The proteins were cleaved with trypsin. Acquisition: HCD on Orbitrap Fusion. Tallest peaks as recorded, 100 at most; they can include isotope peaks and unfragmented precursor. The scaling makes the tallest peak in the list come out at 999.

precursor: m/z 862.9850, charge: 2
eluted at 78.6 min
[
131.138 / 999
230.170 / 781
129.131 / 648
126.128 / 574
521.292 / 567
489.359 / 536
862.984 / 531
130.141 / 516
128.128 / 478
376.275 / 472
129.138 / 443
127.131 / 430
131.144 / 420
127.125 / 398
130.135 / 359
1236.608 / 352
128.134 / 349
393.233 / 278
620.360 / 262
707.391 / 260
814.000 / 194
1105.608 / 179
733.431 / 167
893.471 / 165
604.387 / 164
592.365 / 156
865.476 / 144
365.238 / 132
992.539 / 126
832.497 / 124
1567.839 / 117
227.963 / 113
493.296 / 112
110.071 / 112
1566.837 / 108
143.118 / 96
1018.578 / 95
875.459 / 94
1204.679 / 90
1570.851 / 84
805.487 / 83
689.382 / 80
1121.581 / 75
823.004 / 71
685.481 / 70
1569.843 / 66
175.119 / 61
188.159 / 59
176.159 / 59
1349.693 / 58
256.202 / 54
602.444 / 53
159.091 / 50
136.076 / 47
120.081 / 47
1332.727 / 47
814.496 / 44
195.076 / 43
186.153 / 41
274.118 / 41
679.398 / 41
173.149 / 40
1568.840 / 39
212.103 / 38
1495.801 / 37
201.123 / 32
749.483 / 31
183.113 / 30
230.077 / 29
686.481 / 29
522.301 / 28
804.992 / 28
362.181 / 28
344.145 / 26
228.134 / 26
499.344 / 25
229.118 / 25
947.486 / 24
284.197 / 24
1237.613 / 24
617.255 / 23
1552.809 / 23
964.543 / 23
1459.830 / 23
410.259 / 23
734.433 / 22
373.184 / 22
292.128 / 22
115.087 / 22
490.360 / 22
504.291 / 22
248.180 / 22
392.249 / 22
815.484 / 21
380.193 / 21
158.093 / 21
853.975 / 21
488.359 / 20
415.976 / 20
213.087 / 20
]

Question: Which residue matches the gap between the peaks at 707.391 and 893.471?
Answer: Observed difference: 186.080. Matching residue: tryptophan (W). Residue mass: 186.079.

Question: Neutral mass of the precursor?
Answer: Subtract 1.00728 from the m/z and multiply the result by 2: 1723.955 Da.

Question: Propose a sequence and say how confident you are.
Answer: [+229.1629]-YQVSWVEDIK[+229.1629]
Confidence in the match: secure, 99%

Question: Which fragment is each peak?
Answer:
131.138  reporter ion
230.170  tag ion
129.131  reporter ion
126.128  reporter ion
521.292  b(2)
489.359  y(2)
862.984  p²⁺
130.141  reporter ion
128.128  reporter ion
376.275  y(1)
129.138  reporter ion
127.131  reporter ion
131.144  reporter ion
127.125  reporter ion
130.135  reporter ion
1236.608  b(8)
128.134  reporter ion
393.233  b(1)
620.360  b(3)
707.391  b(4)
1105.608  y(7)
733.431  y(4)
893.471  b(5)
604.387  y(3)
592.365  a(3)
865.476  a(5)
365.238  a(1)
992.539  b(6)
832.497  y(5)
493.296  a(2)
1018.578  y(6)
875.459  b(5)-H2O
1204.679  y(8)
689.382  b(4)-H2O
1121.581  b(7)
1349.693  b(9)
159.091  W immonium
136.076  Y immonium
1332.727  y(9)
274.118  internal SW
679.398  a(4)
201.123  internal VE-CO
344.145  internal VED
228.134  internal QV
229.118  internal VE
1237.613  b(8) M+1
964.543  a(6)
734.433  y(4) M+1
373.184  internal VSW
490.360  y(2) M+1
853.975  p-H2O²⁺